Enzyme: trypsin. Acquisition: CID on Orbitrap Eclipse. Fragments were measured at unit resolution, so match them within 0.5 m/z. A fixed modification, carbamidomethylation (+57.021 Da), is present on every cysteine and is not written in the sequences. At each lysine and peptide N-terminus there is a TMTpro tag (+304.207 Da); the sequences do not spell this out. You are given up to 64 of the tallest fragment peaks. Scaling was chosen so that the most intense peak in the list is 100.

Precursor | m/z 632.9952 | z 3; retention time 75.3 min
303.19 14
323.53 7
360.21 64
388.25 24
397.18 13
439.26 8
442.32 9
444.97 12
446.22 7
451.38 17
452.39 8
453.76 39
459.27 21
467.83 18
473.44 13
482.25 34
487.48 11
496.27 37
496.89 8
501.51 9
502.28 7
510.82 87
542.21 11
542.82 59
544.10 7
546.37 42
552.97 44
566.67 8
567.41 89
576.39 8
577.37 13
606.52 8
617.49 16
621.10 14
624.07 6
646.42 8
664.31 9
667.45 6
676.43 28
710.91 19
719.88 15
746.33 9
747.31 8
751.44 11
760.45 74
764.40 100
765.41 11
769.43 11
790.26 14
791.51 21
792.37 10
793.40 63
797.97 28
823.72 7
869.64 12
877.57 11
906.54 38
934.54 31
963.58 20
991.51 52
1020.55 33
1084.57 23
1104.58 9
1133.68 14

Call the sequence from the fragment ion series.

The precursor has m/z 632.9952 and charge 3+, which gives a neutral mass of 1895.964 Da.

The y series is read from the C-terminus and starts from water plus a proton (19.018):
y2 303.19: +284.17 = maybe F + H, or H + M(+15.99), or Q + R; order not shown
y3 360.21: +57.02 = G
y4 459.27: +99.06 = V
y5 546.37: +87.10 = S
y(n) 764.40: +218.03 = maybe A + F, or A + M(+15.99), or M + S; order not shown
y(n) 877.57: +113.17 = L/I
y(n) 934.54: +56.97 = G
y(n) 991.51: +56.97 = G
y(n) 1104.58: +113.07 = L/I
From: last y ion; to: whole peptide (MH+); difference: 792.39 = an open gap

Series: b; read from: N-terminus; start: a proton (1.007):
b(n) 577.37: +576.36 = an open gap
b(n) 664.31: +86.94 = S
b(n) 793.40: +129.09 = E
b(n) 906.54: +113.14 = L/I
b(n) 963.58: +57.04 = G
b(n) 1020.55: +56.97 = G
b(n) 1133.68: +113.13 = L/I

From these steps alone: [gap 576.36]SELGGL[gap 218.03]SVG[gap 284.17]. L = Leu or Ile.

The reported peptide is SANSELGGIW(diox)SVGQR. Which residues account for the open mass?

576.36: (tmtpro)-SAN, 576.319 by calculation
218.03: W(diox), 218.069 by calculation
284.17: QR, 284.160 by calculation
Peptide mass: 1895.966 Da (calculated).

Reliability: probable
Assignments: 303.19: y2, 360.21: y3, 459.27: y4, 546.37: y5, 764.40: y6, 877.57: y7, 439.26: y7²⁺, 934.54: y8, 467.83: y8²⁺, 991.51: y9, 496.27: y9²⁺, 1104.58: y10, 552.97: y10²⁺, 617.49: y11²⁺, 577.37: b3, 664.31: b4, 793.40: b5, 906.54: b6, 963.58: b7, 482.25: b7²⁺, 1020.55: b8, 510.82: b8²⁺, 1133.68: b9, 567.41: b9²⁺, 676.43: b10²⁺, 719.88: b11²⁺, 769.43: b12²⁺, 797.97: b13²⁺, 646.42: b4-H2O, 473.44: b7-H2O²⁺, 667.45: b10-H2O²⁺, 710.91: b11-H2O²⁺, 760.45: b12-H2O²⁺, 765.41: y6+i